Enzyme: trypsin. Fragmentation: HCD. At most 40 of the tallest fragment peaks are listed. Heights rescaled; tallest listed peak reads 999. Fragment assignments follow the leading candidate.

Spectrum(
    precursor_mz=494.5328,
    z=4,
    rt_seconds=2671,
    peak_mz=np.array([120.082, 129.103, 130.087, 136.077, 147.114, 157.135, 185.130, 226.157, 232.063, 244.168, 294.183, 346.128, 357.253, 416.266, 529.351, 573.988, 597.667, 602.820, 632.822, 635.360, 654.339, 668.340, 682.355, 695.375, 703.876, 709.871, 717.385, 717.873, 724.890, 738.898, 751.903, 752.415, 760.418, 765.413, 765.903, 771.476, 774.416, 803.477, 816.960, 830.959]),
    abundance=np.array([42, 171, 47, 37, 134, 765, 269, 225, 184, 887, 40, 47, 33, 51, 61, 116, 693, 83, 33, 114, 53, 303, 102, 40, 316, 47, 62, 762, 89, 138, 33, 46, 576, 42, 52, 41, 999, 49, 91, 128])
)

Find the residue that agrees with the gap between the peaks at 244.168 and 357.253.
gap=113.085; residue=leucine or isoleucine (L/I); residue mass=113.084

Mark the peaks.
147.11 is y1, 244.17 is y2, 357.25 is y3, 294.18 is y5²⁺, 760.42 is y13²⁺, 816.96 is y14²⁺, 573.99 is y15³⁺, 597.67 is y16³⁺, 635.36 is y17³⁺, 185.13 is b2, 129.10 is y1-H2O, 130.09 is y1-NH3, 226.16 is y2-H2O, 751.90 is y13-NH3²⁺, 157.14 is a2, 120.08 is F immonium

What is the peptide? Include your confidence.
ALASLRANSRNSFMVIPK, 99%

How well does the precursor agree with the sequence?
From the calculated m/z, 494.5281, an error of +9.5 ppm follows.